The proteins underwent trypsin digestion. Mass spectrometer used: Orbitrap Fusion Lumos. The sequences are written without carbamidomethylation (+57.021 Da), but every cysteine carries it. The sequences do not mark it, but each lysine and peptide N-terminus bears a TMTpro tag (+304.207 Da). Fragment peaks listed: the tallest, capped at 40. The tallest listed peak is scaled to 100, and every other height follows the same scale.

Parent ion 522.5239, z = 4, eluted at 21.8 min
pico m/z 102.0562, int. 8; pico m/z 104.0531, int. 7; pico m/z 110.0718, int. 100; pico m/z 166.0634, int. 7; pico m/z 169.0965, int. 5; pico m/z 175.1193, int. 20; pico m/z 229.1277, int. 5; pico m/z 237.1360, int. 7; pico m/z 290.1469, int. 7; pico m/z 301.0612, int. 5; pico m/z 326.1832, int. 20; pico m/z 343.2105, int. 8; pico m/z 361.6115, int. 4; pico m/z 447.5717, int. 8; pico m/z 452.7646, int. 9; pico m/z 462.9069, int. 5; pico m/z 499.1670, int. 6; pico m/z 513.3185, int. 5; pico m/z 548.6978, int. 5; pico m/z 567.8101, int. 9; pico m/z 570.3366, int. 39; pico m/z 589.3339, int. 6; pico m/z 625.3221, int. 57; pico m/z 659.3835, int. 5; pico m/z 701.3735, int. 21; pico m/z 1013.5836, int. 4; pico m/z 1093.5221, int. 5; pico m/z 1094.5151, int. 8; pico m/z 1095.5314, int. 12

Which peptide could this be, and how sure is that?
RGGTVETEDHMGGIPAR
Conf.: confident, 99%

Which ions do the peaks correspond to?
ion	m/z
Imm-E	102.0562
Imm-M	104.0531
Imm-H	110.0718
internal PA	169.0965
y1	175.1193
y2-NH3	229.1277
y3-NH3	326.1832
y3	343.2105
b6^2+	452.7646
b10^3+	462.9069
y5	513.3185
b8^2+	567.8101
y6	570.3366
b9^2+	625.3221
b4-NH3	659.3835
y7	701.3735

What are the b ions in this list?
b6, b8, b9 and b10.

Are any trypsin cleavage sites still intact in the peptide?
Count: 1. Location: after R1.

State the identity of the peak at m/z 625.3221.
It is b9^2+ at m/z 625.3221: the first 9 residues (RGGTVETED), charge 2+.

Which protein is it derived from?
Phosphatidylinositol 4-phosphate 5-kinase type-1 alpha (Pip5k1a, P70182), residues 358 to 374.